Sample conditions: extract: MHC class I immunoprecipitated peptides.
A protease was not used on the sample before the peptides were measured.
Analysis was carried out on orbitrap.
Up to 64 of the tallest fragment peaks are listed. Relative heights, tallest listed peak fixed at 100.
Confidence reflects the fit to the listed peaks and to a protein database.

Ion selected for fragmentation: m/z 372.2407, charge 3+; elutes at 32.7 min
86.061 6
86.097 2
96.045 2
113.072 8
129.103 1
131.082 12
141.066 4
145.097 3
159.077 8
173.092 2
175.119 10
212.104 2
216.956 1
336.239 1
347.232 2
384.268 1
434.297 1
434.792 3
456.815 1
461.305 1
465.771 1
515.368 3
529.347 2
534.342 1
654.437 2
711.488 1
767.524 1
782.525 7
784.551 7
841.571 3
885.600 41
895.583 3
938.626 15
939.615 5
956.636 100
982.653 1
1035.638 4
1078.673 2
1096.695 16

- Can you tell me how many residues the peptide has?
  It has 10 residues.

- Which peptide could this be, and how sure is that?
  GTATLRLVKR
Match probability: 0.99
Could also be: none found

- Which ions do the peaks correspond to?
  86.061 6 ?
86.097 2 imm(L/I)
96.045 2 ?
113.072 8 ?
129.103 1 ?
131.082 12 a2
141.066 4 b2-H2O
145.097 3 int TA-CO
159.077 8 b2
173.092 2 int TA
175.119 10 y1
212.104 2 b3-H2O
216.956 1 ?
336.239 1 y5 2+
347.232 2 ?
384.268 1 y6-NH3 2+
434.297 1 y7-H2O 2+
434.792 3 y7-NH3 2+
456.815 1 ?
461.305 1 ?
465.771 1 ?
515.368 3 y4
529.347 2 y9 2+
534.342 1 ?
654.437 2 y5-NH3
711.488 1 ?
767.524 1 y6-NH3
782.525 7 ?
784.551 7 y6
841.571 3 ?
885.600 41 y7
895.583 3 ?
938.626 15 y8-H2O
939.615 5 y8-NH3
956.636 100 y8
982.653 1 ?
1035.638 4 ?
1078.673 2 ?
1096.695 16 ?

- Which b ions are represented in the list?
  b2.

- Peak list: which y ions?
  y1, y4, y5, y6, y7, y8 and y9.

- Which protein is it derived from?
  Melanocyte protein PMEL (PMEL, P40967), residues 460 to 469.